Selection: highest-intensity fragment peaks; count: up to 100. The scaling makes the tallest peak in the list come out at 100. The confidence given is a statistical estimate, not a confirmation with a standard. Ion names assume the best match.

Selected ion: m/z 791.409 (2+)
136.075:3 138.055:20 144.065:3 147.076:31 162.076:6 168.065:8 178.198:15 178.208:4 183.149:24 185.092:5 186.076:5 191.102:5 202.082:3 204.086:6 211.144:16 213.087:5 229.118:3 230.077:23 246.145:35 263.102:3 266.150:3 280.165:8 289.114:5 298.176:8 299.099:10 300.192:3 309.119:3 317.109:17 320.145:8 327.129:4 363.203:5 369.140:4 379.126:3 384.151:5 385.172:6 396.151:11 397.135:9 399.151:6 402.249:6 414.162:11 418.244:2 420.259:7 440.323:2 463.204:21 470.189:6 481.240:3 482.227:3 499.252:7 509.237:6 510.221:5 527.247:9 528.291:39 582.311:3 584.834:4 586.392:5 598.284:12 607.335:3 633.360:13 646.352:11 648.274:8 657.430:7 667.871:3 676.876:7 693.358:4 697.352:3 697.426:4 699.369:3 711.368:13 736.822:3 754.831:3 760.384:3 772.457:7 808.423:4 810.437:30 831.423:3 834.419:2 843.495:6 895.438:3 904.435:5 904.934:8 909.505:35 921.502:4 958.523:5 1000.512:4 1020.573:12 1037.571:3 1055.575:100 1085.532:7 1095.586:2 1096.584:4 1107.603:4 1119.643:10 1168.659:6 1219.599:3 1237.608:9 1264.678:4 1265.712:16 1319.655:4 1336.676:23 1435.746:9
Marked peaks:
1055.575	y10
528.291	y10²⁺
246.145	y2
147.076	y1
183.149	internal-PL-CO
1336.676	b13
230.077	b2
317.109	b3
1265.712	y12
211.144	internal-PL
633.360	y12²⁺
598.284	internal-PDADAK
414.162	b4
396.151	b4-H2O
299.099	b3-H2O
397.135	b4-NH3
1237.608	b12
1435.746	b14
527.247	b5
280.165	internal-SPL-H2O
298.176	internal-SPL
499.252	a5
772.457	y7
676.876	y13²⁺
657.430	y6
843.495	y8
1168.659	y11
509.237	b5-H2O
470.189	internal-PDADA
399.151	internal-PDAD
586.392	y5
289.114	a3
185.092	internal-SP
510.221	b5-NH3
958.523	y9
213.087	internal-PD
1319.655	b13-NH3
584.834	y11²⁺
229.118	y2-NH3
667.871	y13-H2O²⁺
1037.571	y10-H2O
1219.599	b12-H2O
202.082	a2
440.323	internal-KLVV
Peptide matches:
1) DNSPLPDADAKLVVQ (confidence 99%)
Molecular formula: C68H112N18O25
Theoretical neutral mass: 1580.8046 Da
Intensity explained: 60%
Backbone bonds with an ion: 12 of 14
From protein: Uncharacterized protein (LOC112291799, A0A2K1JIX3)
Position in protein: 90-104
Measured neutral mass: 1580.803 Da

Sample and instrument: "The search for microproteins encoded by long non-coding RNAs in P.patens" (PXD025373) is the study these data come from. Species sampled: Physcomitrium patens. Recorded for this sample: material: gametophore; extract: endogenous peptides. The analysis was done without digesting the sample with a protease. The peptide ions were fragmented by HCD; the mass spectrometer was Q Exactive HF.